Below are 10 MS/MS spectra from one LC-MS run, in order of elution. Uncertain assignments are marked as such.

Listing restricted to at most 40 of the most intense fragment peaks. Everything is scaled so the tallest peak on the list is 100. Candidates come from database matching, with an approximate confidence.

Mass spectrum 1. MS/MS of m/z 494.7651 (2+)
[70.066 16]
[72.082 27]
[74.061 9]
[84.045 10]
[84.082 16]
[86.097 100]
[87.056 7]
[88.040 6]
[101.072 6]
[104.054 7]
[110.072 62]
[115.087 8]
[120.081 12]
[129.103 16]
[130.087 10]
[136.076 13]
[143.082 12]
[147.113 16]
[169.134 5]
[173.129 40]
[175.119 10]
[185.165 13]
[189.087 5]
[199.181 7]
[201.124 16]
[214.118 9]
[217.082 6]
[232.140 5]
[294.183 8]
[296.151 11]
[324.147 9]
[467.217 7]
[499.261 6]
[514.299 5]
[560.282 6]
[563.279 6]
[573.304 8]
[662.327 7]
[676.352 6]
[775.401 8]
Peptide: AAALYSAGHK
Confidence: fairly confident
Marked peaks:
[70.066 16] [n/a]
[72.082 27] [n/a]
[74.061 9] [n/a]
[84.045 10] [n/a]
[84.082 16] [immonium K-NH3]
[86.097 100] [immonium L/I]
[87.056 7] [n/a]
[88.040 6] [n/a]
[101.072 6] [n/a]
[104.054 7] [n/a]
[110.072 62] [immonium H]
[115.087 8] [a2]
[120.081 12] [n/a]
[129.103 16] [y1-H2O]
[130.087 10] [y1-NH3]
[136.076 13] [immonium Y]
[143.082 12] [b2]
[147.113 16] [y1]
[169.134 5] [n/a]
[173.129 40] [n/a]
[175.119 10] [n/a]
[185.165 13] [n/a]
[189.087 5] [n/a]
[199.181 7] [n/a]
[201.124 16] [n/a]
[214.118 9] [b3]
[217.082 6] [n/a]
[232.140 5] [n/a]
[294.183 8] [n/a]
[296.151 11] [n/a]
[324.147 9] [n/a]
[467.217 7] [n/a]
[499.261 6] [y5]
[514.299 5] [n/a]
[560.282 6] [n/a]
[563.279 6] [n/a]
[573.304 8] [n/a]
[662.327 7] [y6]
[676.352 6] [n/a]
[775.401 8] [n/a]

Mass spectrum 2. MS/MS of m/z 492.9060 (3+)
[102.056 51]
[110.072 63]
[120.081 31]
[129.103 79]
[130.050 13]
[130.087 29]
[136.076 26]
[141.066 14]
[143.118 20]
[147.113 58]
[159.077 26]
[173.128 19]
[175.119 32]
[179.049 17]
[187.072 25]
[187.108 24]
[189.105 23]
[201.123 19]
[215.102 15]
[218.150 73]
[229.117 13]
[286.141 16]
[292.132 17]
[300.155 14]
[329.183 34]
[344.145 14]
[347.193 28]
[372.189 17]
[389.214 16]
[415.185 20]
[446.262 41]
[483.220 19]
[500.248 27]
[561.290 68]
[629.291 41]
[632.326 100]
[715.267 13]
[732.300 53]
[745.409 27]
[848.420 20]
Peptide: KQDQECLADVEAK
Confidence: confident
Marked peaks:
[102.056 51] [immonium E]
[110.072 63] [n/a]
[120.081 31] [b2-H2O++]
[129.103 79] [y1-H2O]
[130.050 13] [n/a]
[130.087 29] [y1-NH3]
[136.076 26] [n/a]
[141.066 14] [n/a]
[143.118 20] [n/a]
[147.113 58] [y1]
[159.077 26] [int(AD-CO)]
[173.128 19] [n/a]
[175.119 32] [n/a]
[179.049 17] [n/a]
[187.072 25] [int(AD)]
[187.108 24] [int(DV-CO)]
[189.105 23] [n/a]
[201.123 19] [y2-NH3]
[215.102 15] [int(DV)]
[218.150 73] [y2]
[229.117 13] [int(VE)]
[286.141 16] [int(ADV)]
[292.132 17] [n/a]
[300.155 14] [int(LAD)]
[329.183 34] [y3-H2O]
[344.145 14] [int(DVE)]
[347.193 28] [y3]
[372.189 17] [b3]
[389.214 16] [n/a]
[415.185 20] [int(ADVE)]
[446.262 41] [y4]
[483.220 19] [b4-NH3]
[500.248 27] [b4]
[561.290 68] [y5]
[629.291 41] [b5]
[632.326 100] [y6]
[715.267 13] [b6-NH3]
[732.300 53] [b6]
[745.409 27] [y7]
[848.420 20] [y8]

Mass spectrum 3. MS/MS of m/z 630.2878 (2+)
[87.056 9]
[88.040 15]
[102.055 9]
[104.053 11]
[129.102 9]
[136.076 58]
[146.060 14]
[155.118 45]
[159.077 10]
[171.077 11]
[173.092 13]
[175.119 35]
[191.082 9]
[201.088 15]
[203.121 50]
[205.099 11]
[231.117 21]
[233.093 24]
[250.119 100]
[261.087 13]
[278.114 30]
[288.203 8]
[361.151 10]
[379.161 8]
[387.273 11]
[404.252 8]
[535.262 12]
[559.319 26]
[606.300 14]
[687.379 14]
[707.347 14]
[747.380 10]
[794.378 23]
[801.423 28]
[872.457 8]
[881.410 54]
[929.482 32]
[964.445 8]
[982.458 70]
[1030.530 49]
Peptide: NYTSSTASWSR
Confidence: confident
Marked peaks:
[87.056 9] [a1]
[88.040 15] [n/a]
[102.055 9] [n/a]
[104.053 11] [n/a]
[129.102 9] [n/a]
[136.076 58] [immonium Y]
[146.060 14] [n/a]
[155.118 45] [n/a]
[159.077 10] [int(AS)]
[171.077 11] [n/a]
[173.092 13] [int(TA)]
[175.119 35] [y1]
[191.082 9] [n/a]
[201.088 15] [n/a]
[203.121 50] [n/a]
[205.099 11] [n/a]
[231.117 21] [n/a]
[233.093 24] [n/a]
[250.119 100] [a2]
[261.087 13] [b2-NH3]
[278.114 30] [b2]
[288.203 8] [n/a]
[361.151 10] [b3-H2O]
[379.161 8] [b3]
[387.273 11] [n/a]
[404.252 8] [n/a]
[535.262 12] [y4]
[559.319 26] [n/a]
[606.300 14] [y5]
[687.379 14] [n/a]
[707.347 14] [y6]
[747.380 10] [n/a]
[794.378 23] [y7]
[801.423 28] [n/a]
[872.457 8] [n/a]
[881.410 54] [y8]
[929.482 32] [n/a]
[964.445 8] [y9-H2O]
[982.458 70] [y9]
[1030.530 49] [n/a]

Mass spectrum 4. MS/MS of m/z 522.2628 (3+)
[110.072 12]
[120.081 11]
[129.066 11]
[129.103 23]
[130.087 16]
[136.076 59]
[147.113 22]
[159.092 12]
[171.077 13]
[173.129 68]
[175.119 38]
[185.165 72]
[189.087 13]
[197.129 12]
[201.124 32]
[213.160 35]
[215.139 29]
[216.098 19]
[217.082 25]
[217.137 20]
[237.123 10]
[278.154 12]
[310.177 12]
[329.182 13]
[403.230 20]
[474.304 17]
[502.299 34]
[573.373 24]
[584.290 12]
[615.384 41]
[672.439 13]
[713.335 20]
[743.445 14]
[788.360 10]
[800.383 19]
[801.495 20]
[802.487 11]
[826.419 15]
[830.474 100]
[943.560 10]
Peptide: SLYTVNVN[-17.0265]GQEVMK
Confidence: doubtful
Other contenders: SLYTVN[-17.0265]VNGQEVMK (doubtful); SLYTVNVNGQ[-17.0265]EVMK (doubtful)
Marked peaks for the leading candidate:
[110.072 12] [n/a]
[120.081 11] [n/a]
[129.066 11] [n/a]
[129.103 23] [y1-H2O]
[130.087 16] [y1-NH3]
[136.076 59] [immonium Y]
[147.113 22] [y1]
[159.092 12] [n/a]
[171.077 13] [n/a]
[173.129 68] [a2]
[175.119 38] [n/a]
[185.165 72] [n/a]
[189.087 13] [n/a]
[197.129 12] [n/a]
[201.124 32] [b2]
[213.160 35] [n/a]
[215.139 29] [n/a]
[216.098 19] [n/a]
[217.082 25] [n/a]
[217.137 20] [n/a]
[237.123 10] [n/a]
[278.154 12] [y2]
[310.177 12] [n/a]
[329.182 13] [n/a]
[403.230 20] [n/a]
[474.304 17] [n/a]
[502.299 34] [n/a]
[573.373 24] [n/a]
[584.290 12] [n/a]
[615.384 41] [n/a]
[672.439 13] [n/a]
[713.335 20] [n/a]
[743.445 14] [n/a]
[788.360 10] [y7]
[800.383 19] [n/a]
[801.495 20] [n/a]
[802.487 11] [n/a]
[826.419 15] [n/a]
[830.474 100] [n/a]
[943.560 10] [n/a]

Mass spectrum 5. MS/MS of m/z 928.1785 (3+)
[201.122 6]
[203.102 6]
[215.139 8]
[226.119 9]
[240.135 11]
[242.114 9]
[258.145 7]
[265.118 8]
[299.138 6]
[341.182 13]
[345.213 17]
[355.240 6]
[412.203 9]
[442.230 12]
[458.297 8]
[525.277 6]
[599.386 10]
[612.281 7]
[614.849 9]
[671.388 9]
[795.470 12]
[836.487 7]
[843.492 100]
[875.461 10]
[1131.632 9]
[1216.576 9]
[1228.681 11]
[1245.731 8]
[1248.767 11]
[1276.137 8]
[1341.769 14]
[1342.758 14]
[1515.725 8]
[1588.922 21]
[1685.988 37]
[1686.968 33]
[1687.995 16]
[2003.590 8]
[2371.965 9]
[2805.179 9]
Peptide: GVTTTTSATYLPPGWVSLLHLQLPTK as its M+1 isotope
Confidence: fairly confident
Marked peaks:
[201.122 6] [int(VT)]
[203.102 6] [int(TT)]
[215.139 8] [n/a]
[226.119 9] [n/a]
[240.135 11] [b3-H2O]
[242.114 9] [n/a]
[258.145 7] [b3]
[265.118 8] [int(TY)]
[299.138 6] [n/a]
[341.182 13] [b4-H2O]
[345.213 17] [y3]
[355.240 6] [n/a]
[412.203 9] [n/a]
[442.230 12] [b5-H2O]
[458.297 8] [y4]
[525.277 6] [n/a]
[599.386 10] [n/a]
[612.281 7] [n/a]
[614.849 9] [n/a]
[671.388 9] [n/a]
[795.470 12] [n/a]
[836.487 7] [n/a]
[843.492 100] [y15++]
[875.461 10] [n/a]
[1131.632 9] [n/a]
[1216.576 9] [n/a]
[1228.681 11] [n/a]
[1245.731 8] [n/a]
[1248.767 11] [y11]
[1276.137 8] [n/a]
[1341.769 14] [n/a]
[1342.758 14] [n/a]
[1515.725 8] [n/a]
[1588.922 21] [y14]
[1685.988 37] [y15]
[1686.968 33] [n/a]
[1687.995 16] [n/a]
[2003.590 8] [n/a]
[2371.965 9] [n/a]
[2805.179 9] [n/a]

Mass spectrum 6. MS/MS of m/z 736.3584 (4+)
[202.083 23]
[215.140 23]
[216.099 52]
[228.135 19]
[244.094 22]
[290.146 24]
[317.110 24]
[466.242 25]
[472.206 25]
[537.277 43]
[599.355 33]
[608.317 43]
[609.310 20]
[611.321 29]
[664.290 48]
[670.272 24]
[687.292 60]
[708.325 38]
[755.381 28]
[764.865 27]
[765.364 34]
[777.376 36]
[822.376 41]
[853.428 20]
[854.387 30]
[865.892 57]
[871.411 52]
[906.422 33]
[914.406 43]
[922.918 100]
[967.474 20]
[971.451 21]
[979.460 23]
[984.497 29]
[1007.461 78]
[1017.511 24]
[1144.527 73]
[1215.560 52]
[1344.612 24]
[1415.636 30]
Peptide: SQLDNEIALLNSDIAEAHTELSASEDR as its M+1 isotope
Confidence: confident
Marked peaks:
[202.083 23] [int(NS)]
[215.140 23] [n/a]
[216.099 52] [b2]
[228.135 19] [int(LN)]
[244.094 22] [int(NE)]
[290.146 24] [y2]
[317.110 24] [int(NSD)]
[466.242 25] [n/a]
[472.206 25] [int(LDNE)]
[537.277 43] [n/a]
[599.355 33] [n/a]
[608.317 43] [n/a]
[609.310 20] [n/a]
[611.321 29] [n/a]
[664.290 48] [y6]
[670.272 24] [b6-NH3]
[687.292 60] [b6]
[708.325 38] [y13++]
[755.381 28] [n/a]
[764.865 27] [y14++]
[765.364 34] [y14++ 13C]
[777.376 36] [y7]
[822.376 41] [y15++]
[853.428 20] [n/a]
[854.387 30] [b8-NH3]
[865.892 57] [y16++]
[871.411 52] [b8]
[906.422 33] [y8]
[914.406 43] [y17-NH3++]
[922.918 100] [y17++]
[967.474 20] [b9-NH3]
[971.451 21] [n/a]
[979.460 23] [y18++]
[984.497 29] [b9]
[1007.461 78] [y9]
[1017.511 24] [n/a]
[1144.527 73] [y10]
[1215.560 52] [y11]
[1344.612 24] [y12]
[1415.636 30] [y13]

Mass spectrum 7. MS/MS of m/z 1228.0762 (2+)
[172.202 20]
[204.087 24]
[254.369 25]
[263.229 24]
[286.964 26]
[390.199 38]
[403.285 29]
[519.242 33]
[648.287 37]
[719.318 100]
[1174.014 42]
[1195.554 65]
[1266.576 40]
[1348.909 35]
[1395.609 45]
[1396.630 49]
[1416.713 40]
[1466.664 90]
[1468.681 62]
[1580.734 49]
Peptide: ANWDSTSLLAEASEFIAEENEK as its M+1 isotope
Confidence: fairly confident
Marked peaks:
[172.202 20] [n/a]
[204.087 24] [n/a]
[254.369 25] [n/a]
[263.229 24] [n/a]
[286.964 26] [n/a]
[390.199 38] [y3]
[403.285 29] [n/a]
[519.242 33] [y4]
[648.287 37] [y5]
[719.318 100] [y6]
[1174.014 42] [n/a]
[1195.554 65] [y10]
[1266.576 40] [y11]
[1348.909 35] [n/a]
[1395.609 45] [y12]
[1396.630 49] [n/a]
[1416.713 40] [n/a]
[1466.664 90] [y13]
[1468.681 62] [n/a]
[1580.734 49] [n/a]

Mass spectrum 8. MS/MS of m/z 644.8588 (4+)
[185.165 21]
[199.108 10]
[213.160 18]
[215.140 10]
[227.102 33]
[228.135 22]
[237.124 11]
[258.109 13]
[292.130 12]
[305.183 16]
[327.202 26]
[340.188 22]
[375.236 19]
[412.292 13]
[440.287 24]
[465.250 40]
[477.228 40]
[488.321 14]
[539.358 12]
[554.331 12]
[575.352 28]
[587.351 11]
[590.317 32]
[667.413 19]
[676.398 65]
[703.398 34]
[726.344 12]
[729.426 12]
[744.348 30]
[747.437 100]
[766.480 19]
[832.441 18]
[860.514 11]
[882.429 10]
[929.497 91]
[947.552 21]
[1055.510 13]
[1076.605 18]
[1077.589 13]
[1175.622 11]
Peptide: IVGGIVQVITYQEFVPELIGDASK as its M+1 isotope
Confidence: confident
Marked peaks:
[185.165 21] [a2]
[199.108 10] [int(PE-CO)]
[213.160 18] [b2]
[215.140 10] [int(IT)]
[227.102 33] [int(PE)]
[228.135 22] [int(VQ)]
[237.124 11] [n/a]
[258.109 13] [int(QE)]
[292.130 12] [int(YQ)]
[305.183 16] [y3]
[327.202 26] [b4]
[340.188 22] [int(PEL)]
[375.236 19] [n/a]
[412.292 13] [a5]
[440.287 24] [b5]
[465.250 40] [y9++]
[477.228 40] [y5]
[488.321 14] [n/a]
[539.358 12] [b6]
[554.331 12] [n/a]
[575.352 28] [n/a]
[587.351 11] [n/a]
[590.317 32] [y6]
[667.413 19] [b7]
[676.398 65] [n/a]
[703.398 34] [y7]
[726.344 12] [n/a]
[729.426 12] [n/a]
[744.348 30] [n/a]
[747.437 100] [n/a]
[766.480 19] [b8]
[832.441 18] [y8]
[860.514 11] [n/a]
[882.429 10] [n/a]
[929.497 91] [y9]
[947.552 21] [n/a]
[1055.510 13] [n/a]
[1076.605 18] [n/a]
[1077.589 13] [n/a]
[1175.622 11] [y11]

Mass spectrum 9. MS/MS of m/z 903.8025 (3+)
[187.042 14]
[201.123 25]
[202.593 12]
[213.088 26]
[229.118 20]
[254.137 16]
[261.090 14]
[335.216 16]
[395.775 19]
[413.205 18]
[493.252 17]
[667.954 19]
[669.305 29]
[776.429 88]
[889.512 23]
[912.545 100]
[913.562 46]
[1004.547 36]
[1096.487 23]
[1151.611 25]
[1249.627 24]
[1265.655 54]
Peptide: EVDPDIITGYNILNFDLPYILDR as its M+1 isotope
Confidence: fairly confident
Marked peaks:
[187.042 14] [n/a]
[201.123 25] [a2]
[202.593 12] [n/a]
[213.088 26] [int(DP)]
[229.118 20] [b2]
[254.137 16] [n/a]
[261.090 14] [n/a]
[335.216 16] [n/a]
[395.775 19] [n/a]
[413.205 18] [n/a]
[493.252 17] [n/a]
[667.954 19] [n/a]
[669.305 29] [b6]
[776.429 88] [y6]
[889.512 23] [y7]
[912.545 100] [n/a]
[913.562 46] [n/a]
[1004.547 36] [y8]
[1096.487 23] [n/a]
[1151.611 25] [y9]
[1249.627 24] [n/a]
[1265.655 54] [y10]

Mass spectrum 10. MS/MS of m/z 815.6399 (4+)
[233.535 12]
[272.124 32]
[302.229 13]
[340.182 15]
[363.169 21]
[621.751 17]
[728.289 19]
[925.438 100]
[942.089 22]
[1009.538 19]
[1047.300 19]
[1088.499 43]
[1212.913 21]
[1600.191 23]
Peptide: DGVASLNEGTLESLTNFFQFYGSNSELYR as its M+1 isotope
Confidence: tentative
Marked peaks:
[233.535 12] [n/a]
[272.124 32] [b3]
[302.229 13] [n/a]
[340.182 15] [n/a]
[363.169 21] [int(TNF)]
[621.751 17] [n/a]
[728.289 19] [n/a]
[925.438 100] [y8]
[942.089 22] [n/a]
[1009.538 19] [n/a]
[1047.300 19] [n/a]
[1088.499 43] [y9]
[1212.913 21] [n/a]
[1600.191 23] [n/a]

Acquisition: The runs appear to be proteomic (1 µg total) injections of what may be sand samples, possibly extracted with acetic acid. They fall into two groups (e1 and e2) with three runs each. enzyme=trypsin. Fragmented by HCD.